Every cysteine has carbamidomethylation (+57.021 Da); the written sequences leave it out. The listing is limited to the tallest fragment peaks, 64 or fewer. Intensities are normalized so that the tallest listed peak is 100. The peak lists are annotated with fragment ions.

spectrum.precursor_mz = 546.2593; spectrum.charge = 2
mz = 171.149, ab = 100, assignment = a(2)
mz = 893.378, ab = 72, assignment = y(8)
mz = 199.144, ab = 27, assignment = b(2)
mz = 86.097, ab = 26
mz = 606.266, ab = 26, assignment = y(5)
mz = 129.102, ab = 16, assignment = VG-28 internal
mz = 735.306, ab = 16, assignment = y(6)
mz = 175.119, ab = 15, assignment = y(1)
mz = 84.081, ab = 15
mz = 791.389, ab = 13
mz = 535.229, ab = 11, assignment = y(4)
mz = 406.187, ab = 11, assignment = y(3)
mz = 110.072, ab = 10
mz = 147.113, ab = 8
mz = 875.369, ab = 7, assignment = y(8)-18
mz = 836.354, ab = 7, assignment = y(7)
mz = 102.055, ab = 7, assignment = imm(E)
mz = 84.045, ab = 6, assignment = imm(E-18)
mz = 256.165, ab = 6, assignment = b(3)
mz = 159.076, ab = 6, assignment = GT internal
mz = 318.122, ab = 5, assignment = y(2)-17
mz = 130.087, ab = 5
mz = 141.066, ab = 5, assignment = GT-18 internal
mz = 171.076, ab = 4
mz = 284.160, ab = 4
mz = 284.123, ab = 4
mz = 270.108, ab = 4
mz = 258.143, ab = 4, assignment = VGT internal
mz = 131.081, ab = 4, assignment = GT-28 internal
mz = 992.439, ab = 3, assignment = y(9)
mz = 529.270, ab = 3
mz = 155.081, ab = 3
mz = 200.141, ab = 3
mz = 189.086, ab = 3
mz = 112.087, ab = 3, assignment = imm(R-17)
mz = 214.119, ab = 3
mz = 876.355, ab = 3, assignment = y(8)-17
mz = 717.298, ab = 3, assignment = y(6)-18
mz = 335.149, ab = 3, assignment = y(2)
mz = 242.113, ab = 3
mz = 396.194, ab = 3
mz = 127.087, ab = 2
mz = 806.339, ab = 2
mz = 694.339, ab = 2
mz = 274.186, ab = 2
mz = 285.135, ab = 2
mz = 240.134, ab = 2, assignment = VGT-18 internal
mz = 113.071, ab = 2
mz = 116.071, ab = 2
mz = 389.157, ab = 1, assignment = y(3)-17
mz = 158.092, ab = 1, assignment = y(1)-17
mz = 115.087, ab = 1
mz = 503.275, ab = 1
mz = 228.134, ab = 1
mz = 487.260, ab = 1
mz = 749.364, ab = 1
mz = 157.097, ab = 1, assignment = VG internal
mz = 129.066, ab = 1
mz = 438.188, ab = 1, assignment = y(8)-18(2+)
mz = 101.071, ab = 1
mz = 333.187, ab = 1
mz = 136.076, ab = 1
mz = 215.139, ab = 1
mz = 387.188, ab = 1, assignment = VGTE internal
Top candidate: VVGTEAEACR - 0.90
Formula: C43H74N14O17S; Theoretical neutral mass: 1090.5077 Da; Backbone bonds with an ion: 9 of 9; Source protein: Splicing factor, arginine/serine-rich 19 (SCAF1, Q9H7N4); Position in protein: 354-363; Protein's organism: Homo sapiens; Precursor neutral mass: 1090.504 Da; Order not shown by the fragments: none

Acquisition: Taxon: Homo sapiens. Recorded for this sample: material: cell line; strain: OVSAHO. Precursor fragmentation: HCD.